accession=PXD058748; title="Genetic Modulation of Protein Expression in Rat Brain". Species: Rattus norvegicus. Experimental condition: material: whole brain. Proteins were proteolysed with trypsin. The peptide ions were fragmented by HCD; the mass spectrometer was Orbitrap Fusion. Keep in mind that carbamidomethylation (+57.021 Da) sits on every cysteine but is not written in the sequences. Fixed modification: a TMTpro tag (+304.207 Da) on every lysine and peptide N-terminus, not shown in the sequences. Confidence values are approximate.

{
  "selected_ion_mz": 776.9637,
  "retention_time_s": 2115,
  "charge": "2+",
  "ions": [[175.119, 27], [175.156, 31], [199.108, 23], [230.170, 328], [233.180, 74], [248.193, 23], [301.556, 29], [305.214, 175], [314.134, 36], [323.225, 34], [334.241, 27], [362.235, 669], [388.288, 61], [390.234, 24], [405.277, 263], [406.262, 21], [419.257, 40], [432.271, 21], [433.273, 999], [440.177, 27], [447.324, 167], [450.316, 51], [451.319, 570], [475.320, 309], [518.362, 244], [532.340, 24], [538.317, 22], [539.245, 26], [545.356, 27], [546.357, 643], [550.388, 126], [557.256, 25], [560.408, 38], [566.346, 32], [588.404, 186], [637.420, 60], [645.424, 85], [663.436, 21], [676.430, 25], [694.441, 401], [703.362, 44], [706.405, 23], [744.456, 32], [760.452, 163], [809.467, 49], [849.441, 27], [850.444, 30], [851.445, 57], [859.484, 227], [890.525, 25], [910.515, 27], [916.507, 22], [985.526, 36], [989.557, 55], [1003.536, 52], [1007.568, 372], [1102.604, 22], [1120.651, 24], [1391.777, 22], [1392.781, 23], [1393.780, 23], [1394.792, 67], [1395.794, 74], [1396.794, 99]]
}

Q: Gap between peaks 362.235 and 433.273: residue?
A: Between the peaks lies a gap of 71.038, matching alanine (A), for which the residue mass is 71.037.

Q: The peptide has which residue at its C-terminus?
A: It is lysine (K).

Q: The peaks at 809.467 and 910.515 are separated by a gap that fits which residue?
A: Gap: 101.048 | Match: threonine (T) | Residue mass: 101.048

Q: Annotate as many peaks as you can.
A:
433.273	b2
362.235	b1
546.357	b3
451.319	y1
694.441	y4
1007.568	y7
405.277	a2
518.362	a3
859.484	b6
305.214	tag ion
550.388	y2
637.420	y3
989.557	y7-H2O
1003.536	b8
809.467	y5
314.134	int(PTD)
985.526	b8-H2O
744.456	b5
910.515	y6
334.241	a1
557.256	int(PTDGSV)
676.430	y4-H2O
1120.651	y8
199.108	int(PT)
1102.604	b9
916.507	b7

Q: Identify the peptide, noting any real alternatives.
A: {"GALPTDGSVK": "near certain"}

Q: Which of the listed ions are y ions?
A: y1, y2, y3, y4, y5, y6, y7 and y8.

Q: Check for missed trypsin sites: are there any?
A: There are none.

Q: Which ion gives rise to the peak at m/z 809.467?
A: The peak at m/z 809.467 is y5: the last 5 residues (DGSVK), charge 1+.

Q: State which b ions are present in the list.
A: b1, b2, b3, b5, b6, b7, b8 and b9.